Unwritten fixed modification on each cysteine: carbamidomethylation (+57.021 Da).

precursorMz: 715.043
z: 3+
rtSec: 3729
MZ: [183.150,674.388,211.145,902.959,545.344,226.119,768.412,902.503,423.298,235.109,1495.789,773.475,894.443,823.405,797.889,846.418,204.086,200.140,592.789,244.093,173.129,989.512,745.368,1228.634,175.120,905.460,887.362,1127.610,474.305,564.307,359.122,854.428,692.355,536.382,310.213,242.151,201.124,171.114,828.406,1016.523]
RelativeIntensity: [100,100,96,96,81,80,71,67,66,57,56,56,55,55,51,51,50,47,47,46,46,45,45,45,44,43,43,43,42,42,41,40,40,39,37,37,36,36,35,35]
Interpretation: VAPAYHLYTPQEVEAVISR
Confidence: 99%
Mods: none
Elemental formula: C98H151N25O29
Stretches of unproven order: V1-A2, P3-A4, Y5-T9, P10-Q11, E12-V13, V16-S18
Assigned peaks: 171.114 b2; 175.120 y1; 474.305 y4; 545.344 y5; 564.307 y10²⁺; 674.388 y6; 745.368 int PAYHLY; 894.443 y15-NH3²⁺; 902.503 y8; 902.959 y15²⁺; 1016.523 b9; 1127.610 y10

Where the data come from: Apoplastic fluid or o-chlorophenol-extracted culture medium proteins (or gel pieces) reduced with TCEP, alkylated, Lys-C/trypsin digested, C18 desalted; flagellin digests extracted without trypsin. Nano-LC C18, Q Exactive DDA, HCD top10. Experimental condition: organism: Arabidopsis thaliana; strain: Columbia; material: submerged culture medium; genotype: wild type; medium: B5 liquid medium with 1% sucrose; extract: Lys-C/trypsin digest. The protein sample was treated with trypsin for digestion. Instrument: Q Exactive, HCD.